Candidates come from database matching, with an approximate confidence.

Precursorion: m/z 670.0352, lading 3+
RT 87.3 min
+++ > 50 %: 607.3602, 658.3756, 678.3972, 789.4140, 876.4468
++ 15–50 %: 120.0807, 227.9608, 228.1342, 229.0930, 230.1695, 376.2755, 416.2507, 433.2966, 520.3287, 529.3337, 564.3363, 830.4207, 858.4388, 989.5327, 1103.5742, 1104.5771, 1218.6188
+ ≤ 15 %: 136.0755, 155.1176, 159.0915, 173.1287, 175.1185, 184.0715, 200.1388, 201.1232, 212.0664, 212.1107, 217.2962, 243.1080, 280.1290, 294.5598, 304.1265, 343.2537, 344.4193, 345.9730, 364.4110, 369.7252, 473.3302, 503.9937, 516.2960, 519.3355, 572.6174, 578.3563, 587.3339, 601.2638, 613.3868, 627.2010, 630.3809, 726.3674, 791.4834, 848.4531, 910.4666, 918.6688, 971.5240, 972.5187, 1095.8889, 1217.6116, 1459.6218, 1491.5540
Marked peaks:
ion	m/z
imm. W	159.09
internal-SI-CO	173.13
internal-IN-CO	200.14
internal-SI	201.12
internal-IN	228.13
internal-NN	229.09
intact tag	230.17
y_1	376.28
b_1	416.25
y_2	433.30
y_3	520.33
b_2	529.33
y_4	607.36
a_3	630.38
b_3	658.38
y_5	678.40
b_4	789.41
y_6	791.48
a_5	848.45
b_5-H2O	858.44
b_5	876.45
b_6-H2O	971.52
b_6	989.53
b_7	1103.57
b_7 iso1	1104.58
b_8	1217.61
Peptide matches:
1. (+229.16)-WLEMSINNIASSGK(+229.16) [secure, 99%]
Modified residues: a TMT 6/10/11-plex tag on the N-terminus and a TMT 6/10/11-plex tag on K14
Formula: C83[13C]8H148N20[15N]2O26S
Precursor mass error: -1.4 ppm
Bond coverage: 13 of 13
Protein: Glycogen phosphorylase (Glyp, Q9XTL9)
Position in protein: 798-811
Order not shown by the fragments: none

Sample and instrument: The biological material was derived from Drosophila melanogaster. Recorded for this sample: material: embryos; time: 18-24 h after egg laying; extract: anti-HA immunoprecipitation; mixed conditions: BRWD3-HA IP and Oregon-R control IP, 3 replicates each. Proteolysis: trypsin. Fragmentation by HCD; spectra measured on Orbitrap Fusion.